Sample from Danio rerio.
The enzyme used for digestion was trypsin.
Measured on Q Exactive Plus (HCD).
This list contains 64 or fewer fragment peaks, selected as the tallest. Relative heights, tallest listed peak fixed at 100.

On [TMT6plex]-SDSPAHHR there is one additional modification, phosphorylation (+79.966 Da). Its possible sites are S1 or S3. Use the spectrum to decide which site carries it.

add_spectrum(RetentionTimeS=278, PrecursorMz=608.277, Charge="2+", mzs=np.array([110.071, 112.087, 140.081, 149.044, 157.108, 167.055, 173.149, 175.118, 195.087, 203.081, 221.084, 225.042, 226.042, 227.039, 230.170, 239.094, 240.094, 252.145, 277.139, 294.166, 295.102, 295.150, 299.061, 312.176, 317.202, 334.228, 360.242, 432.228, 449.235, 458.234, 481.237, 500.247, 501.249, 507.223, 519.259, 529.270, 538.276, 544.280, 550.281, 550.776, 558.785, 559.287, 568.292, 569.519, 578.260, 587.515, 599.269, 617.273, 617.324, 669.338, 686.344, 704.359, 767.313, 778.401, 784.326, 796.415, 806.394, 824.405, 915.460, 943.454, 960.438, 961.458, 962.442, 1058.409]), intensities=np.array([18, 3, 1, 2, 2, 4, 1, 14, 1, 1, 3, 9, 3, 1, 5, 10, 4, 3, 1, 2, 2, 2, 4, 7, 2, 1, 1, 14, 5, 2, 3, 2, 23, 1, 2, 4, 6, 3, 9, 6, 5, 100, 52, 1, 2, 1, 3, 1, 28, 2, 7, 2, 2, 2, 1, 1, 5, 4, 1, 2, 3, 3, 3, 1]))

There is a fit between b1 at 317.202, b2 at 432.228 and y6 at 784.326 and S3, and none between b1 at 317.202, b2 at 432.228 and y6 at 784.326 and S1. Localized to S3: [TMT6plex]-SDS[Phospho]PAHHR.

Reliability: firm, 99%
Assignments: 110.071 (imm. H) | 112.087 (imm. R-NH3) | 157.108 (y1-H2O) | 175.118 (y1) | 230.170 (tag ion) | 294.166 (y2-H2O) | 295.150 (y2-NH3) | 312.176 (y2) | 317.202 (b1) | 432.228 (b2) | 449.235 (y3) | 501.249 (b3-H3PO4) | 559.287 (precursor-H3PO4(2+)) | 599.269 (precursor-H2O(2+)) | 617.324 (y5) | 669.338 (b5-H3PO4) | 686.344 (y6-H3PO4) | 767.313 (b5) | 784.326 (y6) | 806.394 (b6-H3PO4) | 943.454 (b7-H3PO4)